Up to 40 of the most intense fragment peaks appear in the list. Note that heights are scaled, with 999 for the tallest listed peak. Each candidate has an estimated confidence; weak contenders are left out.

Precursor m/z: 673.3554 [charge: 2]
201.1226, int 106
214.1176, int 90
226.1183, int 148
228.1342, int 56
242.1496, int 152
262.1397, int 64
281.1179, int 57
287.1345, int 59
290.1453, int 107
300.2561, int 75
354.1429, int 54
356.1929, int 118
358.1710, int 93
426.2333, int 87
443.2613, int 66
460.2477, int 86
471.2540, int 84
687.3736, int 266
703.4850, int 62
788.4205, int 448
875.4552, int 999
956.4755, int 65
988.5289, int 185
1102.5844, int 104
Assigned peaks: 290.1453 y2 +DR, 460.2477 y4 +AV, 687.3736 y7 +GGI, 788.4205 y8 +T, 875.4552 y9 +S, 988.5289 y10 +L, 1102.5844 y11 +N, 358.1710 b4, 471.2540 b5 +L, 226.1183 b3-H2O, 443.2613 a5, 201.1226 int(LS), 228.1342 int(NL), 242.1496 int(GIA), 287.1345 int(TAN)
Candidate: ATANLSTGGIAVDR
Estimated probability: 99%
Mods: none
Elemental formula: C55H96N18O21
Calculated mass: 1344.6997 Da
Precursor error: -2.6 ppm
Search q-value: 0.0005

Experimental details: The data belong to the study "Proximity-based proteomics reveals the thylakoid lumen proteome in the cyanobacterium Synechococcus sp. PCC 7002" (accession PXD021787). The study covers Synechococcus sp. and Picosynechococcus sp. PCC 7002. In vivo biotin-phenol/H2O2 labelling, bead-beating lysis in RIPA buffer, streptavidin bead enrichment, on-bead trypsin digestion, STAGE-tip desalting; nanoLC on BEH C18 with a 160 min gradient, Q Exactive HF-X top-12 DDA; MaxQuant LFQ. Sample conditions: strain: PCC 7002; material: cells; medium: A+ medium, 37 °C, continuous light; treatment: biotin-phenol 2.5 mM 30 min then H2O2 10 mM 1 min (APEX2 labelling); extract: streptavidin enrichment of biotinylated proteins, on-bead trypsin digest. Enzyme used for proteolysis: trypsin. Recorded on Q Exactive HF-X. Fragment peaks have been charge-reduced to 1+ wherever their charge could be determined.